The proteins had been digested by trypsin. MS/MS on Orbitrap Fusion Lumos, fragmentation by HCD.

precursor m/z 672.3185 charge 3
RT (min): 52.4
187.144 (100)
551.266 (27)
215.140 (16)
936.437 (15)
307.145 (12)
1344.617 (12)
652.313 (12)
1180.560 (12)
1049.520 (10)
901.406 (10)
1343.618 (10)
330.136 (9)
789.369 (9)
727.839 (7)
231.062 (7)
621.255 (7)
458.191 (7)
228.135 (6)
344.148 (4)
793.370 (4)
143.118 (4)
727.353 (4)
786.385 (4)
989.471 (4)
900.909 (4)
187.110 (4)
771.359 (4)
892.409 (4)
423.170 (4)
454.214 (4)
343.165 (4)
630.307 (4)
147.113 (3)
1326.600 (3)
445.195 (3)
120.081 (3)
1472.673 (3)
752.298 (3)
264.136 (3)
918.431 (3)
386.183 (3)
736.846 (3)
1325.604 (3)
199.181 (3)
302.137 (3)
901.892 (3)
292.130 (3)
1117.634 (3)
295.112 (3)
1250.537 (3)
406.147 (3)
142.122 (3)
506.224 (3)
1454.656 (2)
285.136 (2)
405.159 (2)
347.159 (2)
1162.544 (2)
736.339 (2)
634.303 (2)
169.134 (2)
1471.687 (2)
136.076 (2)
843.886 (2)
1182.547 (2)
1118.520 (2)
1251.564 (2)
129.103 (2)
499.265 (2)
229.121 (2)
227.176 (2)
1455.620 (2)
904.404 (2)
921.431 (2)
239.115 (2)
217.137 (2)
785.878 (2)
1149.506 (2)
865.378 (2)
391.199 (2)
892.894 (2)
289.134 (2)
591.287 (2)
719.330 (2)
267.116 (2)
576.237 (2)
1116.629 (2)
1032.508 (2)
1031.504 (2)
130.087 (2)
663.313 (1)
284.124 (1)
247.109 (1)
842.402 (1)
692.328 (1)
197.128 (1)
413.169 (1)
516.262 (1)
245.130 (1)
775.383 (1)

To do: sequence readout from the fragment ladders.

Converting the precursor at m/z 672.3185 (3+) to neutral mass gives 2013.934 Da.

Reading from the C-terminal end, the y series starts at water plus a proton (19.018):
y1 147.113: +128.095 = K
y2 307.145: +160.032 = C(+57.02)
y3 454.214: +147.069 = F
y4 551.266: +97.052 = P
y5 652.313: +101.047 = T
y6 789.369: +137.056 = H
y7 936.437: +147.068 = F
y8 1049.520: +113.083 = L/I
y9 1180.560: +131.040 = M
y10 1343.618: +163.058 = Y
y11 1471.687: +128.069 = Q
Last y -> MH+ (whole peptide): 543.25 = a gap (residues unknown)

We read the b series from the N-terminus, starting from a proton (1.007):
b2 215.140: +214.133 = a gap (could be L/I + T, in either order)
b4 445.195: +230.055 = tentatively D + D

From b 445.195, y 1471.687 and the neutral mass: 99.07 = V

That gives <gap 214.133><gap 230.055>VQYMLFHTPFC[Carbamidomethyl]K; these steps do not settle the rest. Each L may be isoleucine.

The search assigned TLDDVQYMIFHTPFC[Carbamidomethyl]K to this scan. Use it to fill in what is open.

Gap 214.133 -> TL (214.132)
Gap 230.055 -> DD (230.054)
Its calculated mass is 2013.933 Da, and the precursor gives 2013.934.

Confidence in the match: very strong
Ions assigned: 147.113 is y_1; 307.145 is y_2; 454.214 is y_3; 551.266 is y_4; 652.313 is y_5; 789.369 is y_6; 936.437 is y_7; 1049.520 is y_8; 1180.560 is y_9; 1343.618 is y_10; 1471.687 is y_11; 736.339 is y_11(2+); 785.878 is y_12(2+); 900.909 is y_14(2+); 215.140 is b_2; 445.195 is b_4; 129.103 is y_1-H2O; 130.087 is y_1-NH3; 289.134 is y_2-H2O; 634.303 is y_5-H2O; 771.359 is y_6-H2O; 386.183 is y_6-H2O(2+); 918.431 is y_7-H2O; 1031.504 is y_8-H2O; 1032.508 is y_8-NH3; 516.262 is y_8-H2O(2+); 1162.544 is y_9-H2O; 1325.604 is y_10-H2O; 1326.600 is y_10-NH3; 663.313 is y_10-H2O(2+); 1454.656 is y_11-NH3; 727.353 is y_11-H2O(2+); 727.839 is y_11-NH3(2+); 892.409 is y_14-NH3(2+); 197.128 is b_2-H2O; 187.144 is a_2; 217.137 is internal MI-CO; 228.135 is internal VQ; 231.062 is internal DD; 239.115 is internal HT; 245.130 is internal MI; 264.136 is internal QY-CO; 267.116 is internal YM-CO; 285.136 is internal FH; 292.130 is internal QY; 295.112 is internal YM; 344.148 is internal LDD; 391.199 is internal VQY; 405.159 is internal PFC[Carbamidomethyl]; 423.170 is internal QYM; 458.191 is internal DDVQ; 499.265 is internal IFHT; 506.224 is internal DVQY; 120.081 is immonium F; 136.076 is immonium Y; 736.846 is y_11(2+) 13C; 1344.617 is y_10 13C